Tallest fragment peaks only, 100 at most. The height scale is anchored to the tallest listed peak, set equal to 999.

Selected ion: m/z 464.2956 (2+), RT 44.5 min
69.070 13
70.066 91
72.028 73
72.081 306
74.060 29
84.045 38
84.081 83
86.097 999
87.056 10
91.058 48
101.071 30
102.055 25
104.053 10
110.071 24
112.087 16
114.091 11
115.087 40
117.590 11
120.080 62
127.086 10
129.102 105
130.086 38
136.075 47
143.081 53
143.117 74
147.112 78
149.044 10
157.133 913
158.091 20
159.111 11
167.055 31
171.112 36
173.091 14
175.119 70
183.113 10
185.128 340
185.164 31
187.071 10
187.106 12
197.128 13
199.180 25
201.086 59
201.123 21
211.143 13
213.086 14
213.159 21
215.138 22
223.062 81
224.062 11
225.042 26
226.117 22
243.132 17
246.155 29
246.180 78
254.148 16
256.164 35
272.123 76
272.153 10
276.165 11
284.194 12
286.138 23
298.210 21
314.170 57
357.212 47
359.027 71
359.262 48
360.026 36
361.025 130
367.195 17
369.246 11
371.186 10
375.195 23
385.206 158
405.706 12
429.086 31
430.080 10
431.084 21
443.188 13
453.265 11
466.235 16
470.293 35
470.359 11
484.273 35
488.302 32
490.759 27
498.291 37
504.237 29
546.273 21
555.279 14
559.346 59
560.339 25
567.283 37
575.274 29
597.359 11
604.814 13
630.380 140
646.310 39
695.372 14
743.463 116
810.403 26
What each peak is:
Imm-L/I	86.097
a(2)	157.133
b(2)	185.128
Imm-V	72.081
internal LAAE	385.206
y(6)	630.380
y(7)	743.463
y(1)-H2O	129.102
Imm-K-NH3	84.081
y(2)	246.180
y(1)	147.112
internal AAE	272.123
internal AE	201.086
y(5)	559.346
internal AEI	314.170
internal AA	143.081
y(3)	359.262
internal AA-CO	115.087
Imm-E-H2O	84.045
y(1)-NH3	130.086
internal LAA	256.164
y(4)-H2O	470.293
y(4)	488.302
internal IV-CO	185.164
Imm-E	102.055
internal EI-CO	215.138
b(3)	298.210
internal IV	213.159
internal EI	243.132
internal AE-CO	173.091
b(4)	369.246
Peptide candidates:
1. AILAAEIVK (prob. 99%)
Modified residues: none
Monoisotopic mass: 926.5801 Da
Share of listed intensity explained: 68%
Cleavages seen: 7 of 8
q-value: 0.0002
Protein: HigA2-like helix-turn-helix domain-containing protein (NITMOv2_1662, A0A0K2GB38)
Position in protein: 31-39
Measured neutral mass: 926.577 Da
Order taken from the database: A1-I2
Further peaks fit a co-eluting peptide: ALVEGIDKTGFSR/3 at m/z 464.92, with y(1) 175.119, b(3) 284.194, y(4) 466.235, y(5) 567.283, y(7) 810.403

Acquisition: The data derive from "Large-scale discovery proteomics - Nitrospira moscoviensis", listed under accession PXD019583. Origin (species): Nitrospira moscoviensis. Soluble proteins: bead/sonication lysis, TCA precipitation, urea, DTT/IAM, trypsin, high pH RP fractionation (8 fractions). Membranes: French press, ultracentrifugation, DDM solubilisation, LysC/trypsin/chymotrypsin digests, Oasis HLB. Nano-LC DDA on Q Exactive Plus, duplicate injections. Experimental condition: run type: fraction series; strain: M-1; genome: NZ_CP011801.1; material: cells; medium: NOB mineral salts medium with nitrite; setting: membrane bioreactor, steady state; extract: soluble protein fraction, high pH reversed-phase fractionated; fraction: high pH fraction 3. The sample was digested using trypsin.